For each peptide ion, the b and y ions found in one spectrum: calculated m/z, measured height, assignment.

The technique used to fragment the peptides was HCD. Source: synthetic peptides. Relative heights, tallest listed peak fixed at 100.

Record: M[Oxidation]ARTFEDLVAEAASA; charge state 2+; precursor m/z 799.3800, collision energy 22
177.087	7	y2
248.124	6	y3
319.161	7	y4
448.204	6	y5
490.729	6	b8^2+
519.241	10	y6
540.263	19	b9^2+
575.782	33	b10^2+
618.309	2	y7
640.303	84	b11^2+
675.822	100	b12^2+
711.340	61	b13^2+
754.856	30	b14^2+
867.367	4	b7
980.451	9	b8
1079.519	31	b9
1150.556	15	b10
1279.599	12	b11
1350.636	7	b12
1421.673	3	b13

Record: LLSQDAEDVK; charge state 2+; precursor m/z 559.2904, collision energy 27
147.113	9	y1
227.175	43	b2
246.181	12	y2
314.207	7	b3
361.208	3	y3
402.690	2	y7^2+
446.206	16	y8^2+
490.251	3	y4
502.748	8	y9^2+
557.293	4	b5
561.288	8	y5
676.315	16	y6
804.373	11	y7
872.400	3	b8
891.405	100	y8
1004.490	11	y9

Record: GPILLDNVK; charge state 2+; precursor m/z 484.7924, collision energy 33
147.113	32	y1
155.081	100	b2
246.181	6	y2
268.166	45	b3
360.224	14	y3
381.250	7	b4
456.282	8	y8^2+
475.251	29	y4
588.335	70	y5
701.419	90	y6
814.503	36	y7

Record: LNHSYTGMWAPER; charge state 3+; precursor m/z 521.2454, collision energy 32
175.119	19	y1
201.111	17	y3^2+
228.134	1	b2
236.629	4	y4^2+
304.162	5	y2
329.669	4	y5^2+
365.193	7	b3
387.182	2	b7^2+
395.189	1	y6^2+
401.214	100	y3
452.225	6	b4
452.703	1	b8^2+
472.251	79	y4
545.742	2	b9^2+
581.261	1	b10^2+
615.289	4	b5
658.331	75	y5
716.336	3	b6
773.358	24	b7
789.371	4	y6
846.393	6	y7
904.398	26	b8
947.440	1	y8
1090.477	2	b9
1161.515	1	b10

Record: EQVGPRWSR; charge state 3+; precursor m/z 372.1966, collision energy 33
175.119	8	y1
258.108	1	b2
262.151	3	y2
302.669	1	y4^2+
351.196	12	y5^2+
379.706	100	y6^2+
429.241	47	y7^2+
448.230	11	y3
493.270	6	y8^2+
701.384	2	y5

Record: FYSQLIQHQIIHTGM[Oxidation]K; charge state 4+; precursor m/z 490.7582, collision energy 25
147.113	2	y1
295.142	2	y5^2+
311.139	13	b2
452.217	2	y4
478.934	6	y12^3+
521.621	7	y13^3+
540.785	11	y9^2+
550.631	100	y14^3+
589.276	5	y5
604.814	8	y10^2+
604.986	30	y15^3+
605.307	24	b15^3+
661.356	21	y11^2+
702.360	2	y6
717.898	40	y12^2+
752.398	2	b6
781.927	6	y13^2+
825.443	5	y14^2+

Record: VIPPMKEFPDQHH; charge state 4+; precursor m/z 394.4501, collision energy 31
147.071	1	y2^2+
156.077	100	y1
211.101	1	y3^2+
213.160	21	b2
293.136	11	y2
317.141	43	y5^2+
390.675	6	y6^2+
421.194	15	y3
422.529	15	y10^3+
454.880	35	y11^3+
519.244	15	y8^2+
536.221	22	y4
584.764	9	y9^2+
633.274	99	y5
633.290	99	y10^2+
681.817	3	y11^2+
780.342	14	y6
909.385	9	y7
1037.480	8	y8
1168.520	2	y9

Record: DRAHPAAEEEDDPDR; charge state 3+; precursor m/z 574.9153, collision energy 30
175.119	14	y1
240.619	5	b4^2+
289.146	17	b5^2+
324.664	51	b6^2+
360.183	32	b7^2+
387.199	71	y3
424.704	30	b8^2+
480.231	100	b4
489.225	25	b9^2+
502.226	12	y4
553.747	8	b10^2+
611.260	11	b11^2+
617.253	10	y5
622.257	28	y11^2+
648.321	7	b6
668.774	33	b12^2+
719.358	6	b7
746.295	26	y6
848.401	7	b8
875.338	19	y7
1004.380	21	y8
1075.417	27	y9

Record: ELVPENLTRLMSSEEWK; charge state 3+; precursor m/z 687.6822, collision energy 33
147.113	9	y1
243.134	45	b2
333.192	26	y2
342.202	4	b3
462.235	3	y3
591.277	1	y4
633.811	3	y10^2+
678.309	2	y5
690.353	3	y11^2+
747.375	20	y12^2+
765.341	5	y6
811.896	17	y13^2+
860.422	100	y14^2+
896.382	2	y7
909.956	12	y15^2+
1009.466	2	y8
1266.615	1	y10

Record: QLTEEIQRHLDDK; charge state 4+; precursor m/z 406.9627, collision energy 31
147.113	100	y1
242.150	5	b2
262.140	60	y2
377.167	20	y3
379.200	17	b9^3+
385.204	7	y9^3+
428.218	6	y10^3+
456.238	44	y7^2+
461.900	15	y11^3+
490.251	22	y4
512.780	29	y8^2+
568.296	22	b9^2+
577.302	43	y9^2+
641.823	27	y10^2+
692.347	9	y11^2+

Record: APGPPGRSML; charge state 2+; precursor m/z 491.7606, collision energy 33
132.102	8	y1
169.097	15	b2
226.119	6	b3
323.171	3	b4
330.679	7	y6^2+
379.205	79	y7^2+
407.716	4	y8^2+
426.213	3	b9^2+
456.242	38	y9^2+
563.297	8	y5
660.350	86	y6
757.403	28	y7
814.424	100	y8
851.419	2	b9
911.477	8	y9

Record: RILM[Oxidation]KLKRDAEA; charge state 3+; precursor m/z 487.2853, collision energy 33
265.660	4	b4^2+
270.192	14	b2
290.135	3	y3
329.707	3	b5^2+
345.182	5	y6^2+
383.277	51	b3
386.249	16	b6^2+
401.725	24	y7^2+
465.772	8	y8^2+
528.347	3	b8^2+
530.312	34	b4
561.263	26	y5
585.861	25	b9^2+
621.379	15	b10^2+
658.407	17	b5
685.900	35	b11^2+
689.358	100	y6
771.491	4	b6
802.442	55	y7
930.537	12	y8

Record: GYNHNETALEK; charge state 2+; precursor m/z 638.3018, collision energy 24
147.113	37	y1
221.092	10	b2
276.155	41	y2
335.135	8	b3
389.239	17	y3
460.277	7	y4
471.238	46	y8^2+
472.194	24	b4
500.728	3	b9^2+
528.259	100	y9^2+
561.324	13	y5
565.249	5	b10^2+
586.237	12	b5
609.791	13	y10^2+
690.367	14	y6
715.279	17	b6
804.410	50	y7
816.327	10	b7
887.364	21	b8
941.469	32	y8
1000.448	37	b9
1055.512	12	y9
1129.491	43	b10